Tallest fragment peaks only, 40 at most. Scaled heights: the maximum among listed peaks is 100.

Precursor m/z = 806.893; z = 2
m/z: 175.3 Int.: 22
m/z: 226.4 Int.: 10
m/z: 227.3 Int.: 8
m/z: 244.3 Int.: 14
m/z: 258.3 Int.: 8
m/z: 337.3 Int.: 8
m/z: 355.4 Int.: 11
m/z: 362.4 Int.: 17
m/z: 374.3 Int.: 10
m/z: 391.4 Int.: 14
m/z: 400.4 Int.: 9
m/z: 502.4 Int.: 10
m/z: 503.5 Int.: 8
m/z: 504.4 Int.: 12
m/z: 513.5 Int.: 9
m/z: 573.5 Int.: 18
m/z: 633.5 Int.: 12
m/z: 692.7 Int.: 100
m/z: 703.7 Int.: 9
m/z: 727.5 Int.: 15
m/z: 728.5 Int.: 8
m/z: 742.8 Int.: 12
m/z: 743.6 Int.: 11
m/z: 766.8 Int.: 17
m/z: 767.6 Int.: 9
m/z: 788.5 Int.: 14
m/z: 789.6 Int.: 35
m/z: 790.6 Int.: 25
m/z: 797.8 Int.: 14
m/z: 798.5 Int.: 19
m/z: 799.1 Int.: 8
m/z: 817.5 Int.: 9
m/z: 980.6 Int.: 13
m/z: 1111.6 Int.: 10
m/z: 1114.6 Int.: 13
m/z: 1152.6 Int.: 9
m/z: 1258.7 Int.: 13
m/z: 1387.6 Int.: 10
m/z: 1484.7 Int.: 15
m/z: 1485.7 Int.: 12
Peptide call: KPEFMYNQNVSQK (confidence 99%)
PTMs: none
Cleavages seen: 9 of 12
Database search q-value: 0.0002
Measured neutral mass: 1611.771 Da
Explained peaks:
m/z: 175.3 Int.: 22 [unassigned]
m/z: 226.4 Int.: 10 [b2+]
m/z: 227.3 Int.: 8 [unassigned]
m/z: 244.3 Int.: 14 [unassigned]
m/z: 258.3 Int.: 8 [y2-NH3+]
m/z: 337.3 Int.: 8 [b3-H2O+]
m/z: 355.4 Int.: 11 [b3+]
m/z: 362.4 Int.: 17 [y3+]
m/z: 374.3 Int.: 10 [unassigned]
m/z: 391.4 Int.: 14 [unassigned]
m/z: 400.4 Int.: 9 [y7-H2O++]
m/z: 502.4 Int.: 10 [b4+]
m/z: 503.5 Int.: 8 [unassigned]
m/z: 504.4 Int.: 12 [unassigned]
m/z: 513.5 Int.: 9 [unassigned]
m/z: 573.5 Int.: 18 [unassigned]
m/z: 633.5 Int.: 12 [b5+]
m/z: 692.7 Int.: 100 [unassigned]
m/z: 703.7 Int.: 9 [y6+]
m/z: 727.5 Int.: 15 [unassigned]
m/z: 728.5 Int.: 8 [unassigned]
m/z: 742.8 Int.: 12 [unassigned]
m/z: 743.6 Int.: 11 [unassigned]
m/z: 766.8 Int.: 17 [unassigned]
m/z: 767.6 Int.: 9 [unassigned]
m/z: 788.5 Int.: 14 [unassigned]
m/z: 789.6 Int.: 35 [unassigned]
m/z: 790.6 Int.: 25 [unassigned]
m/z: 797.8 Int.: 14 [unassigned]
m/z: 798.5 Int.: 19 [unassigned]
m/z: 799.1 Int.: 8 [unassigned]
m/z: 817.5 Int.: 9 [y7+]
m/z: 980.6 Int.: 13 [y8+]
m/z: 1111.6 Int.: 10 [y9+]
m/z: 1114.6 Int.: 13 [unassigned]
m/z: 1152.6 Int.: 9 [b9+]
m/z: 1258.7 Int.: 13 [y10+]
m/z: 1387.6 Int.: 10 [y11+]
m/z: 1484.7 Int.: 15 [y12+]
m/z: 1485.7 Int.: 12 [y12+ isotope]

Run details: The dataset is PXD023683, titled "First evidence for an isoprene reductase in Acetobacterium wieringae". Recorded for this sample: organism: enrichment culture (Acetobacterium wieringae and Comamonas sp.); material: cells; medium: H2/bicarbonate minimal medium; treatment: no isoprene; time: 10 days. Proteins were digested with trypsin. MS instrument: Orbitrap Fusion Lumos | fragmentation: HCD. Low-resolution MS/MS; allow 0.5 m/z on fragment masses.